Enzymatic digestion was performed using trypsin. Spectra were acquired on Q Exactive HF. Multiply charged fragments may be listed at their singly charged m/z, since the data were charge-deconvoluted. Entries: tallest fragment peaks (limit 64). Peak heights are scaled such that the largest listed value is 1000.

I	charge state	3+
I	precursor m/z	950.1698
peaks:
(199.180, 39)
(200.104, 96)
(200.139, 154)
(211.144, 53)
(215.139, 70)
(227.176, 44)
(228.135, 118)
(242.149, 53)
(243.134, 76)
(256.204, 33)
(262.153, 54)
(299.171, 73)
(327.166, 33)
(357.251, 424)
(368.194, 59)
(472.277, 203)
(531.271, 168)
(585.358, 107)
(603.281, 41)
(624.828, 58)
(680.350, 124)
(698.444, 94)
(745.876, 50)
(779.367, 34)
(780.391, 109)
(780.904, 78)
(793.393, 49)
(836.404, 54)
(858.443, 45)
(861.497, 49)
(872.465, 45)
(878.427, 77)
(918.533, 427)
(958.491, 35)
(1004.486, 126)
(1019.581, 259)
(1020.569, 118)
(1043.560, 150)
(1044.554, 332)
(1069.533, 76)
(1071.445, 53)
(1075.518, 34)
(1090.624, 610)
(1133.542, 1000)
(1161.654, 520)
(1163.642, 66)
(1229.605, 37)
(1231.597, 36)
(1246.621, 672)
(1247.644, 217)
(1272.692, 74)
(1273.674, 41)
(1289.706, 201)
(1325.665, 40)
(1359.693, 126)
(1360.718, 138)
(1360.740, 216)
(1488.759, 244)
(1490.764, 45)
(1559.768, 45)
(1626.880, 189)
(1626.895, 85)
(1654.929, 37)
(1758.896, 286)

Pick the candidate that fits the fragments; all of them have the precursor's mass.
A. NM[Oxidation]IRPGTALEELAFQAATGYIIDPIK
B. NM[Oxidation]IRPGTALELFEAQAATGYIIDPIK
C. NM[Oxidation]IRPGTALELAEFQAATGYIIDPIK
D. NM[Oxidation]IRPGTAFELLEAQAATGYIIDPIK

Answer: D
For the b and y ions, the match counts are 15 for A, 19 for B, 15 for C and 21 for D.

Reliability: 98%
Assigned peaks: {"199.180": "internal LL-CO", "200.104": "internal AQ", "211.144": "internal PI", "215.139": "internal EL-CO", "227.176": "internal LL", "243.134": "internal EL", "327.166": "internal PGTA", "357.251": "y3", "472.277": "y4", "531.271": "b4", "585.358": "y5", "680.350": "b12++", "698.444": "y6", "780.391": "b14++", "861.497": "y7", "918.533": "y8", "1004.486": "b9", "1019.581": "y9", "1090.624": "y10", "1133.542": "b10", "1161.654": "y11", "1229.605": "b11-NH3", "1246.621": "b11", "1272.692": "y12-NH3", "1289.706": "y12", "1359.693": "b12", "1360.740": "y13", "1488.759": "b13", "1559.768": "b14", "1758.896": "b16"}